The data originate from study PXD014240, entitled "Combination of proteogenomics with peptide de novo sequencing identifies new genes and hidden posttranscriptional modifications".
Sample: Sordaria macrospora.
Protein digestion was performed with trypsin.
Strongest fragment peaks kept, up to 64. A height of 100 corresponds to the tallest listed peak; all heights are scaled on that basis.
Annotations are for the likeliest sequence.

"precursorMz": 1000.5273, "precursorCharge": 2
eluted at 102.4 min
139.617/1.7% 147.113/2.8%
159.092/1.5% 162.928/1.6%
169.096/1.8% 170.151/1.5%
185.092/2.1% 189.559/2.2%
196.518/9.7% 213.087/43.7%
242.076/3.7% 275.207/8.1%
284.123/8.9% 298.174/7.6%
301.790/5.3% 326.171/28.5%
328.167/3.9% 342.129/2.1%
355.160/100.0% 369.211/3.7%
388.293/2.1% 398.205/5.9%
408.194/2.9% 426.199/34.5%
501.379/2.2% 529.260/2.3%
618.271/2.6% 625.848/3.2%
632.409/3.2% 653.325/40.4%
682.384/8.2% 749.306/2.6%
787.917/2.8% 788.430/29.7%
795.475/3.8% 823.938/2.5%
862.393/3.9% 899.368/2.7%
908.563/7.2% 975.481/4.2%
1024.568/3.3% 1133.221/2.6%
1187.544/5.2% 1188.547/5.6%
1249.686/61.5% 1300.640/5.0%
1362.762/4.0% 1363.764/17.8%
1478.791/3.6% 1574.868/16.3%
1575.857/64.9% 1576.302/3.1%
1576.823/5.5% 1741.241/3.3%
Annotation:
* 355.160 = b4
* 1249.686 = y10
* 213.087 = int(PD)
* 426.199 = b5
* 326.171 = int(PDL)
* 1574.868 = y13
* 284.123 = int(APD)
* 275.207 = y2
* 908.563 = y7
* 398.205 = a5
* 1188.547 = b12-NH3
* 1187.544 = b12-H2O
* 1362.762 = y11
* 795.475 = y6
* 242.076 = b3
* 632.409 = y5
* 408.194 = b5-H2O
* 147.113 = y1
* 787.917 = y13²⁺
* 501.379 = y4
* 185.092 = int(PD-CO)
* 388.293 = y3
* 342.129 = int(PED)
* 169.096 = int(AP)
Match: SN[Ammonia-loss]GLAPDLPEDLYMLIKK
Confidence: medium
Precursor neutral mass: 1999.040 Da